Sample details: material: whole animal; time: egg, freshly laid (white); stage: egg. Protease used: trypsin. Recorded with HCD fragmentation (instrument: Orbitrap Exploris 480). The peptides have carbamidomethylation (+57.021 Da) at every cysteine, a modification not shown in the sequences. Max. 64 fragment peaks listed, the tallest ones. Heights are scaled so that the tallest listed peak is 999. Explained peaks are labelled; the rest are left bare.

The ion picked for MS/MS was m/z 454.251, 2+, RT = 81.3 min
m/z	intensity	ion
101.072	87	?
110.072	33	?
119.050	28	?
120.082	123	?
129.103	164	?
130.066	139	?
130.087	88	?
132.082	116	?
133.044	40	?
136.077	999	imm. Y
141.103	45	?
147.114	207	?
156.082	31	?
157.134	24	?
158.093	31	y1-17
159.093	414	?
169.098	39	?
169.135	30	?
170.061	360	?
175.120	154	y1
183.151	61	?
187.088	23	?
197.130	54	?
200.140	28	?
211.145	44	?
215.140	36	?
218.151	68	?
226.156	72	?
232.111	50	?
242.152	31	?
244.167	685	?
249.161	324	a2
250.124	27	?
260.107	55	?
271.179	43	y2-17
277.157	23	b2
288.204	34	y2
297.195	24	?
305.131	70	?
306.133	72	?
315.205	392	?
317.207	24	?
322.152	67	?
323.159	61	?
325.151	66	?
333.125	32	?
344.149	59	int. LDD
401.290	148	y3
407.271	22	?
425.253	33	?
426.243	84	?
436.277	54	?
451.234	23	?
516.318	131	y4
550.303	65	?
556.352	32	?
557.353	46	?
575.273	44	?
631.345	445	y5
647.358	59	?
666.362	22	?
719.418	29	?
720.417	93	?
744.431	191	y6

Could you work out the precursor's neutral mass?
906.487 Da [(m/z − 1.00728) × 2].

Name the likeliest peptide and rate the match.
YLDDILR, probability 99%

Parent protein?
Beta-galactosidase (100302607, A0A8R2R023), residues 2669 to 2675.

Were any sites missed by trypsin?
The peptide contains none.